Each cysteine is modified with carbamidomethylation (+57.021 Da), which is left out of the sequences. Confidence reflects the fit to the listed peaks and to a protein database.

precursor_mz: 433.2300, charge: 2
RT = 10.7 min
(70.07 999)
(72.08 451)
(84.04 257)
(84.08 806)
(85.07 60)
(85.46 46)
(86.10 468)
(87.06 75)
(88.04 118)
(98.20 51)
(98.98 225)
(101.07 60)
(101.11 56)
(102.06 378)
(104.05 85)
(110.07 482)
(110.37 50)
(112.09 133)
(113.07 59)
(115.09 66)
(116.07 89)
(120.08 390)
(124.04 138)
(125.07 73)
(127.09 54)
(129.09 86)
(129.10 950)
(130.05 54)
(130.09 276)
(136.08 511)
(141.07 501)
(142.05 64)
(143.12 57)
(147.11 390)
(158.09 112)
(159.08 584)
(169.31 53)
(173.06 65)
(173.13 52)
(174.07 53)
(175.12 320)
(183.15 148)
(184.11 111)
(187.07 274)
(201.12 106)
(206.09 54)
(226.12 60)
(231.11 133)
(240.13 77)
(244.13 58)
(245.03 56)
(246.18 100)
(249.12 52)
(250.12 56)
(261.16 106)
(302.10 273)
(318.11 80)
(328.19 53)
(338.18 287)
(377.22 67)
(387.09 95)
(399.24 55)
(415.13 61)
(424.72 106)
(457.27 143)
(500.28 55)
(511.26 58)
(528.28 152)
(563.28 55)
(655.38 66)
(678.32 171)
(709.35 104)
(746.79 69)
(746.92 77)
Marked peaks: y1 +R (175.12), y2 +Y (338.18), b3 +KQA (328.19), b4 +A (399.24), b5 +E (528.28), y1-NH3 (158.09), b2-NH3 (240.13), b5-NH3 (511.26), a1 (101.11), p-NH3++ (424.72), E-H2O immonium (84.04), K-NH3 immonium (84.08), Q immonium (101.07), E immonium (102.06), R-NH3 immonium (112.09), Y immonium (136.08)
Sequences that fit: {"KQAAEYR": "fairly high, 85%"}
PTMs: none
Molecular formula: C37H60N12O12
Theoretical neutral mass: 864.4454 Da
Residues whose order the peaks leave open: K1-A3

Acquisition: enzyme=trypsin. Fragmentation by HCD; spectra measured on Q Exactive HF.